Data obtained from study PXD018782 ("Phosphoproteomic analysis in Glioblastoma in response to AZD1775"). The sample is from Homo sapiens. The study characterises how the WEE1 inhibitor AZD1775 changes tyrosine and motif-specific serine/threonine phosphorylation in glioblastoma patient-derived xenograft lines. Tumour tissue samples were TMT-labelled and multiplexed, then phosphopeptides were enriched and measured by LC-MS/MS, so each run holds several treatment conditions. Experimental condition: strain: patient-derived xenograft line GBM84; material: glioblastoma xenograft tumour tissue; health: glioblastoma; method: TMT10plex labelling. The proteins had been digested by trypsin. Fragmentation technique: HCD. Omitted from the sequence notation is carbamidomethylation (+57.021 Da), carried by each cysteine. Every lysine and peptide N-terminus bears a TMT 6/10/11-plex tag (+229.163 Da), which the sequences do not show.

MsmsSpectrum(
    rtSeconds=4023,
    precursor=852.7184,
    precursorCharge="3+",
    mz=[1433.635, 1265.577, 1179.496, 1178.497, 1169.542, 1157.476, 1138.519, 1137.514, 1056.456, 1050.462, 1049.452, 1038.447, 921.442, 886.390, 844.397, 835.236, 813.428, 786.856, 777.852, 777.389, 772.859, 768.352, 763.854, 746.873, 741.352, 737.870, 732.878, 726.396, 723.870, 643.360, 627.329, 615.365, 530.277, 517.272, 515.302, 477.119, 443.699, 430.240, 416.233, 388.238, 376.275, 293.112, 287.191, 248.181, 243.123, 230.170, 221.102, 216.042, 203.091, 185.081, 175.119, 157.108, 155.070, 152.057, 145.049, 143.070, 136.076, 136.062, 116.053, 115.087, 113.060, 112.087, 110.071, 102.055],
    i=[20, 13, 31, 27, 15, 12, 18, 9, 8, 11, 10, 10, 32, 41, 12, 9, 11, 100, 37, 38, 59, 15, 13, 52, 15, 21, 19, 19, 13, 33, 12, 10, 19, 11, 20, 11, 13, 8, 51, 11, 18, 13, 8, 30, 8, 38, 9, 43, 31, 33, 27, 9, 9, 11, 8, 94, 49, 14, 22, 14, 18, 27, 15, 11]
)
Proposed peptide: GENLY[Phospho]YEIGASEGSPYSGPTR 99%
Modified residues: phosphorylation on Y5 | Elemental formula: C106[13C]4H164N26[15N]O41P | Theoretical neutral mass: 2555.1420 Da | Precursor mass error: -3.4 ppm | Backbone bonds with an ion: 14 of 20 | Protein match: Rho GTPase-activating protein 33 (ARHGAP33, O14559) | Position in protein: 1082-1102
Fragment annotation:
- immonium E, 102.055
- immonium R-NH3, 112.087
- immonium Y, 136.076
- y1-H2O, 157.108
- y1, 175.119
- immonium Y(ph), 216.042
- whole tag, 230.170
- b1, 287.191
- a2, 388.238
- b2, 416.233
- y4, 430.240
- y5, 517.272
- b3, 530.277
- a4, 615.365
- b4, 643.360
- y7, 777.389
- b5, 886.390
- y9, 921.442
- b6, 1049.452
- b6 isotope, 1050.462
- y11, 1137.514
- b7, 1178.497
- b7 isotope, 1179.496
- y13, 1265.577